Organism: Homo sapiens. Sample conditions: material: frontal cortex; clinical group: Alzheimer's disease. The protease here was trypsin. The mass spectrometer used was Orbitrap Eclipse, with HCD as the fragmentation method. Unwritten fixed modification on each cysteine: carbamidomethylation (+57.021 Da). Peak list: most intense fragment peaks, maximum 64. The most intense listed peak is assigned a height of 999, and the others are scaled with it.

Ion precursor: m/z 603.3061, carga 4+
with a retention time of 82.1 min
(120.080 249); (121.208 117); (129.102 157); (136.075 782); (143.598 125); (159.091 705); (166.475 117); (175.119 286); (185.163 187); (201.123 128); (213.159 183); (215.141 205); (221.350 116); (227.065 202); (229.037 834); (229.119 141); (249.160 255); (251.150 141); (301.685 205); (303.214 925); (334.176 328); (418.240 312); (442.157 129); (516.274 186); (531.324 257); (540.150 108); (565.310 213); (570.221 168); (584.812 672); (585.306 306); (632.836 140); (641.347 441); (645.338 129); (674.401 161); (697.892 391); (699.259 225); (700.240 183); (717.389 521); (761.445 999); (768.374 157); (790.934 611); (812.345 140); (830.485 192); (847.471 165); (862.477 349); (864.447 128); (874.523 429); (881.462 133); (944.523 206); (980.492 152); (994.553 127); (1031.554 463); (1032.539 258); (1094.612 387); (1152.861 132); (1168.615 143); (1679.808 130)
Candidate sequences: {"QDNTEELWLLHSNIDAIDKR": 0.99}
Modified residues: none | Chemical formula: C104H164N30O36 | Theoretical neutral mass: 2409.1925 Da | Mass error: +1.2 ppm | Cleavages seen: 14 of 19 | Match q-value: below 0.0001 | Source protein: Myotubularin-related protein 9 (MTMR9, Q96QG7) | Organism: Homo sapiens | Neutral mass: 2409.195 Da
Labelled peaks:
* 143.598 = y2-NH3++
* 159.091 = imm(W)
* 175.119 = y1+
* 201.123 = internal-ID-CO
* 227.065 = b2-NH3+
* 229.119 = internal-ID
* 251.150 = internal-LH
* 301.685 = y5++
* 303.214 = y2+
* 418.240 = y3+
* 442.157 = b4-NH3+
* 516.274 = y9++
* 531.324 = y4+
* 565.310 = y14+++
* 570.221 = b5-H2O+
* 584.812 = y10++
* 632.836 = y11-NH3++
* 641.347 = y11++
* 697.892 = y12++
* 699.259 = b6-H2O+
* 700.240 = b6-NH3+
* 717.389 = y6+
* 790.934 = y13++
* 812.345 = b7-H2O+
* 830.485 = y7+
* 847.471 = y14++
* 944.523 = y8+
* 1031.554 = y9+
* 1168.615 = y10+